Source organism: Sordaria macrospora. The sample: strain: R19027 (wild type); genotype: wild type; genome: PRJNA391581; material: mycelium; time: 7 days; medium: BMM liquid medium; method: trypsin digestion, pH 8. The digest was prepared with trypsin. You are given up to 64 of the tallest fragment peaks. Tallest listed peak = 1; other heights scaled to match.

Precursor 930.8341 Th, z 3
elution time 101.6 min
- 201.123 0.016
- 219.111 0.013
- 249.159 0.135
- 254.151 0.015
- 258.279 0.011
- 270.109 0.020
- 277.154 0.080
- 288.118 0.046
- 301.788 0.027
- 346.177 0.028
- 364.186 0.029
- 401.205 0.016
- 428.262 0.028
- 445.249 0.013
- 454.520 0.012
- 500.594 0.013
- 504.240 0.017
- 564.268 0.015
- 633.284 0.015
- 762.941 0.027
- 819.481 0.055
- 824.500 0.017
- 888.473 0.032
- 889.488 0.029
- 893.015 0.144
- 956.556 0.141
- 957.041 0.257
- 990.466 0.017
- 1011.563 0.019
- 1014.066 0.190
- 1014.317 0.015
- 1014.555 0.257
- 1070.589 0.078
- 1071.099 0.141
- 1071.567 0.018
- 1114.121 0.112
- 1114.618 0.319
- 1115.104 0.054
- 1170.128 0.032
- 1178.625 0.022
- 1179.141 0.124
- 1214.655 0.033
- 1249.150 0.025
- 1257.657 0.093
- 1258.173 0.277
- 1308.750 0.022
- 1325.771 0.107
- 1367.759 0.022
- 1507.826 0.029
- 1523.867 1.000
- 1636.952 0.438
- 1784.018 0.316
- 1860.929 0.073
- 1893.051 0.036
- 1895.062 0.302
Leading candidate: YLSAESLDQFLPTPISMSILRPVGR
Est. probability: 0.99
PTMs: none
Chemical formula: C126H204N32O37S
Monoisotopic mass: 2789.4786 Da
Mass error: +0.7 ppm
Explained intensity: 64%
Bonds covered: 12 of 24
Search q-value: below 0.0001
Species: Sordaria macrospora
Precursor neutral mass: 2789.480 Da
Order not shown by the fragments: Y1-L2, P12-T13, P14-R21, P22-R25
Ion assignments: 428.262 y4 | 1325.771 y12 | 1523.867 y14 | 1636.952 y15 | 1784.018 y16 | 956.556 y17^2+ | 1014.066 y18^2+ | 1070.589 y19^2+ | 1114.121 y20^2+ | 1178.625 y21^2+ | 1257.657 y23^2+ | 277.154 b2 | 364.186 b3 | 564.268 b5 | 1011.563 y9-17 | 1308.750 y12-17 | 1895.062 y17-17 | 1170.128 y21-17^2+ | 1249.150 y23-17^2+ | 346.177 b3-18 | 633.284 b6-18 | 249.159 a2 | 201.123 internal-LS | 254.151 internal-PVG | 270.109 internal-SAE-18 | 288.118 internal-SAE | 401.205 internal-LSAE | 445.249 internal-MSIL | 1071.099 y19^2+ M+1